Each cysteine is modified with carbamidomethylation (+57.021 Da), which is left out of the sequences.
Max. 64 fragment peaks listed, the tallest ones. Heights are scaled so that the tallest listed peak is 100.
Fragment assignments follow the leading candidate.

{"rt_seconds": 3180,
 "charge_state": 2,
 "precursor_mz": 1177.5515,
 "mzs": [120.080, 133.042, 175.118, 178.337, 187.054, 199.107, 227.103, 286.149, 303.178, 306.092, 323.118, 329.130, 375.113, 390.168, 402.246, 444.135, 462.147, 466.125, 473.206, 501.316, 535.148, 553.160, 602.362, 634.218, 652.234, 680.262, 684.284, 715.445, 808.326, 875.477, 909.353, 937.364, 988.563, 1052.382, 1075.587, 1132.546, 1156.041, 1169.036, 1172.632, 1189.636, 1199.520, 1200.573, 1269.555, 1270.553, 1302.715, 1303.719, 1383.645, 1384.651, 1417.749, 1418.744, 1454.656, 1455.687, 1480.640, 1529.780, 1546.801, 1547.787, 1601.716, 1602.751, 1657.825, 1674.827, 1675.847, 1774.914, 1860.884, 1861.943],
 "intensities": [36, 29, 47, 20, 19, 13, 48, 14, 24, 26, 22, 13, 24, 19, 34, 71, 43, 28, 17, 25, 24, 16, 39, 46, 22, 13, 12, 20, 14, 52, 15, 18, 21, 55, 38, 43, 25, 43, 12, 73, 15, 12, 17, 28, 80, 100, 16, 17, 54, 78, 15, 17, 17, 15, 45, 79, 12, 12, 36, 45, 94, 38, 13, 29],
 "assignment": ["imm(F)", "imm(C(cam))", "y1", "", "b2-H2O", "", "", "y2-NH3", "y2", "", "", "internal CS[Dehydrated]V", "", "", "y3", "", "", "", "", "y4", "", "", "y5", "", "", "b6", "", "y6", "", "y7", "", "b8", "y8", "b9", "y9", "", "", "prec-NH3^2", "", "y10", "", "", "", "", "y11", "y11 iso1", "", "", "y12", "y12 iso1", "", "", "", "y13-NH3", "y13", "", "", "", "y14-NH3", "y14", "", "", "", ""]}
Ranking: {"M[Oxidation]GFCS[Dehydrated]VQEDINSLCLTVVQR": "fair"}

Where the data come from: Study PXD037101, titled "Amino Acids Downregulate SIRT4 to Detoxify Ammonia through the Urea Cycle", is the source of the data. This one is from Mus musculus. Proteins were proteolysed with trypsin. Instrument: Orbitrap Fusion Lumos, HCD.